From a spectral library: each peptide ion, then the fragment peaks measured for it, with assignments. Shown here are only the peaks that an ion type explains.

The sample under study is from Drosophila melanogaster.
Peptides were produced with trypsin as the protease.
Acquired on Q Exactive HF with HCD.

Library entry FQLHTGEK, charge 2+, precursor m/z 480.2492
(84.045, 8) (Imm-E-H2O)
(84.082, 29) (Imm-K-NH3)
(86.097, 30) (Imm-L/I)
(101.072, 2) (Imm-Q)
(102.055, 8) (Imm-E)
(110.072, 24) (Imm-H)
(120.081, 100) (Imm-F)
(129.103, 31) (y1-H2O)
(130.086, 22) (y1-NH3)
(147.113, 31) (y1)
(258.146, 2) (y2-H2O)
(259.108, 9) (b2-NH3)
(276.133, 26) (b2)
(333.178, 5) (y3)
(352.198, 4) (internal LHT)
(397.713, 9) (y7-H2O(2+))
(398.207, 10) (y7-NH3(2+))
(416.215, 2) (y4-H2O)
(425.179, 4) (internal HTGE)
(434.226, 24) (y4)
(471.253, 2) (p-H2O(2+))
(526.280, 2) (b4)
(553.273, 6) (y5-H2O)
(571.285, 14) (y5)
(666.351, 5) (y6-H2O)
(684.368, 29) (y6)
(795.400, 6) (y7-NH3)
Match probability: 0.99

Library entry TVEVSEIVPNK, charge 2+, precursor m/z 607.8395
(84.045, 5) (Imm-E-H2O)
(84.081, 6) (Imm-K-NH3)
(86.097, 48) (Imm-L/I)
(129.102, 18) (y1-H2O)
(130.086, 5) (y1-NH3)
(147.112, 14) (y1)
(173.129, 100) (a2)
(183.113, 3) (b2-H2O)
(201.123, 53) (b2)
(261.156, 4) (y2)
(330.165, 23) (b3)
(340.196, 4) (y3-H2O)
(358.209, 60) (y3)
(429.238, 5) (b4)
(457.277, 12) (y4)
(570.364, 4) (y5)
(786.437, 13) (y7)
(885.506, 7) (y8)
(1014.547, 15) (y9)
Match probability: 0.90